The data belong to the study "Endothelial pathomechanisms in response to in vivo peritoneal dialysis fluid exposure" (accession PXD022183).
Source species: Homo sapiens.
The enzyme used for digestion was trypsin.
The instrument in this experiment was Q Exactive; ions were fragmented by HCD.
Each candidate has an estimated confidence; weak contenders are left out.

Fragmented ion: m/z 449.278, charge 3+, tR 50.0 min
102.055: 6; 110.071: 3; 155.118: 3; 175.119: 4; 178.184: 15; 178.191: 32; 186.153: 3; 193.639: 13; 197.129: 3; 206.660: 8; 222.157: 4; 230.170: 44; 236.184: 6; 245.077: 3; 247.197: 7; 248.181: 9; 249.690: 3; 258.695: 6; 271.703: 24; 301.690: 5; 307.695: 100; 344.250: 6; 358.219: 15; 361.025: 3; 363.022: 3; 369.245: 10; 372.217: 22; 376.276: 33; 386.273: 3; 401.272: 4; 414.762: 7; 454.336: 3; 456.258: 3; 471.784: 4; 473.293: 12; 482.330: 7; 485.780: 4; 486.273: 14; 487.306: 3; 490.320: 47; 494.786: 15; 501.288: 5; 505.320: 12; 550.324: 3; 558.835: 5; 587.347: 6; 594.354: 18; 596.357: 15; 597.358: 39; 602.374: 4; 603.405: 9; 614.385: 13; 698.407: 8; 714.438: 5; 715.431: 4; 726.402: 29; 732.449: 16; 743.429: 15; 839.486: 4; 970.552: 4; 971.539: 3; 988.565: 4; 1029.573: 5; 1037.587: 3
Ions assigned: 102.06 (imm(E)) | 193.64 (b1++) | 230.17 (intact tag) | 245.08 (int. DE) | 307.70 (b3++) | 372.22 (b4++) | 376.28 (y1) | 386.27 (b1) | 473.29 (y2-NH3) | 482.33 (b2-NH3) | 485.78 (b6++) | 490.32 (y2) | 597.36 (b3-NH3) | 603.41 (y3) | 614.39 (b3) | 714.44 (y4-H2O) | 715.43 (a4) | 726.40 (b4-NH3) | 732.45 (y4) | 743.43 (b4) | 839.49 (b5-NH3) | 970.55 (b6)
Peptide: [+229.1629]-RIDEINK[+229.1629]
Probability: 75%
Competing matches: other [25%]
Measured neutral mass: 1344.812 Da